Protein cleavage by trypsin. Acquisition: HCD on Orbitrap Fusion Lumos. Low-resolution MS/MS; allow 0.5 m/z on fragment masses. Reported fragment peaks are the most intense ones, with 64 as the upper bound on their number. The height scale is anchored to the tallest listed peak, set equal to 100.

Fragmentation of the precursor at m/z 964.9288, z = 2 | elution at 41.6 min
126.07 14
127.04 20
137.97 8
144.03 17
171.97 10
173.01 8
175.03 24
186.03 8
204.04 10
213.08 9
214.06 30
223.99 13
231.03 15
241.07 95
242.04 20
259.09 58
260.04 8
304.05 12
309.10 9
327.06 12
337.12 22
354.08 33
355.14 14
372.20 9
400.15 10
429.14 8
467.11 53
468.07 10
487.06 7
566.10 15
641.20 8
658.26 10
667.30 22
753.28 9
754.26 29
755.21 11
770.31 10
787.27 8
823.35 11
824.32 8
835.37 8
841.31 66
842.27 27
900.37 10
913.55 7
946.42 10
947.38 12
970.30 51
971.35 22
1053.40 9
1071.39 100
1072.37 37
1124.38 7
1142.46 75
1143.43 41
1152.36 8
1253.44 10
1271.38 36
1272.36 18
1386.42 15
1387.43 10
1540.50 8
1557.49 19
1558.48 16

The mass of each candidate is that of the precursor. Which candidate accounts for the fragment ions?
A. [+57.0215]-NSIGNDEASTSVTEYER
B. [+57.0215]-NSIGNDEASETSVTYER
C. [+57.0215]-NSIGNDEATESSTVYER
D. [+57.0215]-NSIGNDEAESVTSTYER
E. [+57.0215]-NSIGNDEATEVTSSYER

Result: C, [+57.0215]-NSIGNDEATESSTVYER. Matches (b and y ions) = 14 for A, 16 for B, 19 for C, 14 for D and 17 for E.

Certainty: high, 85%
Fragment matches:
| m/z | ion |
|---|---|
| 175.03 | y1 |
| 304.05 | y2 |
| 467.11 | y3 |
| 566.10 | y4 |
| 667.30 | y5 |
| 754.26 | y6 |
| 841.31 | y7 |
| 970.30 | y8 |
| 1071.39 | y9 |
| 1142.46 | y10 |
| 1271.38 | y11 |
| 1386.42 | y12 |
| 1557.49 | y14 |
| 171.97 | b1 |
| 259.09 | b2 |
| 372.20 | b3 |
| 429.14 | b4 |
| 658.26 | b6 |
| 787.27 | b7 |
| 823.35 | y7-H2O |
| 1053.40 | y9-H2O |
| 1124.38 | y10-H2O |
| 1253.44 | y11-H2O |
| 1540.50 | y14-NH3 |
| 241.07 | b2-H2O |
| 354.08 | b3-H2O |
| 641.20 | b6-NH3 |
| 144.03 | a1 |
| 231.03 | a2 |
| 770.31 | b7-NH3 or y14-H2O++ |
| 468.07 | y3 iso1 |
| 755.21 | y6 iso1 |
| 842.27 | y7 iso1 |
| 971.35 | y8 iso1 |
| 1072.37 | y9 iso1 |
| 1143.43 | y10 iso1 |
| 1272.36 | y11 iso1 |
| 1387.43 | y12 iso1 |
| 1558.48 | y14 iso1 |